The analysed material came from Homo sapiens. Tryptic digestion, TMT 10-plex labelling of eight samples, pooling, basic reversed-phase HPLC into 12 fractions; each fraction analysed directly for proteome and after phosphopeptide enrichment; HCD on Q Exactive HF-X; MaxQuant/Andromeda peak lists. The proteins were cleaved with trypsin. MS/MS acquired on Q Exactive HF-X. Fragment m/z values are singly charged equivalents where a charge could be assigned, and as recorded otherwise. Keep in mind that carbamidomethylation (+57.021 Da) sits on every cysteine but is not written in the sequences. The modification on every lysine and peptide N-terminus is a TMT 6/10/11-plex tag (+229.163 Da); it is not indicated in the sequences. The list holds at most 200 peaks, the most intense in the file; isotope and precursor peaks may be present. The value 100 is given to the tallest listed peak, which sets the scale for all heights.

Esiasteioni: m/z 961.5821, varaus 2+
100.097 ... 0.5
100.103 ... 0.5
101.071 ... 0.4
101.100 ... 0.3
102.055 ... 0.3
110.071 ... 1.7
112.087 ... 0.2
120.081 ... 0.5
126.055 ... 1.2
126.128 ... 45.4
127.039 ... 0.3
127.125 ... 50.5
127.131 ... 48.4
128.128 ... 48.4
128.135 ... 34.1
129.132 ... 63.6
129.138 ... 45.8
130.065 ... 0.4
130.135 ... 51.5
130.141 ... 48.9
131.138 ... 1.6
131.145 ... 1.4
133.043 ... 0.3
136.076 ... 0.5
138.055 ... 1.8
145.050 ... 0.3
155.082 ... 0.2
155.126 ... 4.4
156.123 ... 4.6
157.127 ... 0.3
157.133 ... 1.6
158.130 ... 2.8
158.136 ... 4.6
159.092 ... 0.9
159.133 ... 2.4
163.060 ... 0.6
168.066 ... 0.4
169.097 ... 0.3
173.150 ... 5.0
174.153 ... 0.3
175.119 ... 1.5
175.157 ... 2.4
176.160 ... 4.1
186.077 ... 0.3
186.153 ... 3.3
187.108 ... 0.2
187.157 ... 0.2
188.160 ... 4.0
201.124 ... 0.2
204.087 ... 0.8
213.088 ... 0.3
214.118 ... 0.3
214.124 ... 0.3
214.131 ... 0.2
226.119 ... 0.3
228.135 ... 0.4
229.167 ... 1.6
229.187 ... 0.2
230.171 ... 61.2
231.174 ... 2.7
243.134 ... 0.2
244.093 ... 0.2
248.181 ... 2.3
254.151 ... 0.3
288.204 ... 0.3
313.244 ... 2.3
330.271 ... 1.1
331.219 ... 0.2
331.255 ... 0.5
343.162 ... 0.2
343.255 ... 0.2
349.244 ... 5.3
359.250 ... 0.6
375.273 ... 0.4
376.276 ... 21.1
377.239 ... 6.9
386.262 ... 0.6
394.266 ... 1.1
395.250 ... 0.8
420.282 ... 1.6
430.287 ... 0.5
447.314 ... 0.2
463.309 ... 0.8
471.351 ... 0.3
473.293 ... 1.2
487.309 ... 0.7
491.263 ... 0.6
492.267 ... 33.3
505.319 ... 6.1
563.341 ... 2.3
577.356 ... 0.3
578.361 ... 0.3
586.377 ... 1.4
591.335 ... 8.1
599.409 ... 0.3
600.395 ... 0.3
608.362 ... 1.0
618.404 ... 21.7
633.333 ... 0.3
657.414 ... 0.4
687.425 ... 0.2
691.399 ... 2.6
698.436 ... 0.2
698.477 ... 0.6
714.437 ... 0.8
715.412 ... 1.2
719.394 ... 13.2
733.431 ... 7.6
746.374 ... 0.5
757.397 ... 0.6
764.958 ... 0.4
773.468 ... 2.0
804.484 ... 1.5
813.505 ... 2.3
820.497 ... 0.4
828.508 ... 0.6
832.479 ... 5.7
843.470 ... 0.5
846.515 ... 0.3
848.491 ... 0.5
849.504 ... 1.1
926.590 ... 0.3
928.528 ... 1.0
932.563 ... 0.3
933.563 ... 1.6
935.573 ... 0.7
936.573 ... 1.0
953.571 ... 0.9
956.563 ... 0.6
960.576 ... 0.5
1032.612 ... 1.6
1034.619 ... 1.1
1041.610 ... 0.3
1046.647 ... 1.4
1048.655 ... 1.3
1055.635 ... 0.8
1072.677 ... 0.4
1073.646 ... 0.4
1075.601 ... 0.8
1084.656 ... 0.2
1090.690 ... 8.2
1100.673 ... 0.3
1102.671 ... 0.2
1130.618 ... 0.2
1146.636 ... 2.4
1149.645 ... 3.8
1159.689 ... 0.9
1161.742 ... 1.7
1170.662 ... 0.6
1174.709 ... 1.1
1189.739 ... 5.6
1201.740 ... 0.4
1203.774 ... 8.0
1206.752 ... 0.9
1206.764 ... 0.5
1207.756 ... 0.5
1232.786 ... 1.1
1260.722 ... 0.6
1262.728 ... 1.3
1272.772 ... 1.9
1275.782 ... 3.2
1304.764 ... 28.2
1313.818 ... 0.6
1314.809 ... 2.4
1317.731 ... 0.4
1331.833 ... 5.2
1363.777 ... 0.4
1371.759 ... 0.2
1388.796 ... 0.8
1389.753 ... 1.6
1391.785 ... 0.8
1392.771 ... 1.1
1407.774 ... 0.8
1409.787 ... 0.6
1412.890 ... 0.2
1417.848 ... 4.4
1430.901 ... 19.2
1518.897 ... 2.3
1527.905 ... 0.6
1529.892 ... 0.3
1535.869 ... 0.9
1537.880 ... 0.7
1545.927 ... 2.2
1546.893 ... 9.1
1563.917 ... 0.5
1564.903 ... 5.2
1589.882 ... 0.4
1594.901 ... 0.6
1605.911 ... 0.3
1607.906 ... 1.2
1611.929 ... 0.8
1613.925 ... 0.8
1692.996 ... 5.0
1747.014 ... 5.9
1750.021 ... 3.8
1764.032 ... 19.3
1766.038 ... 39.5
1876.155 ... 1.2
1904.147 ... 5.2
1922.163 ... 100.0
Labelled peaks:
mz,ion
376.276,y1+
505.319,y2+
618.404,y3+
733.431,y4+
1090.690,y5+
1203.774,y6+
1331.833,y7+
1430.901,y8+
1545.927,y9+
773.468,y9++
377.239,b1+
492.267,b2+
591.335,b3+
719.394,b4+
832.479,b5+
1189.739,b6+
1304.764,b7+
1417.848,b8+
1546.893,b9+
359.250,y1-NH3+
487.309,y2-H2O+
600.395,y3-H2O+
1072.677,y5-H2O+
1313.818,y7-H2O+
1314.809,y7-NH3+
657.414,y7-H2O++
1412.890,y8-H2O+
1527.905,y9-H2O+
349.244,a1+
563.341,a3+
691.399,a4+
804.484,a5+
1161.742,a6+
1518.897,a9+
1922.163,prec+
228.135,int. VQ
243.134,int. LE
343.162,int. DVQ
471.351,int. LK
473.293,int. KD
586.377,int. LKD
599.409,int. QLK
698.477,int. VQLK
714.437,int. QLKD
101.071,Q immonium
102.055,E immonium
120.081,F immonium
230.171,whole tag
126.128,reporter
127.125,reporter
127.131,reporter
128.128,reporter
128.135,reporter
129.132,reporter
129.138,reporter
130.135,reporter
130.141,reporter
131.138,reporter
131.145,reporter
231.174,whole tag isotope
Putative peptide: FDVQLKDLEK (99%)
Modifications: only the fixed ones | Monoisotopic mass: 1921.1493 Da | Precursor error: +0.2 ppm | Bond coverage: 9 of 9 | Protein: Small ribosomal subunit protein uS8 (RPS15A, P62244) | Position in protein: 79-88 | Protein's organism: Homo sapiens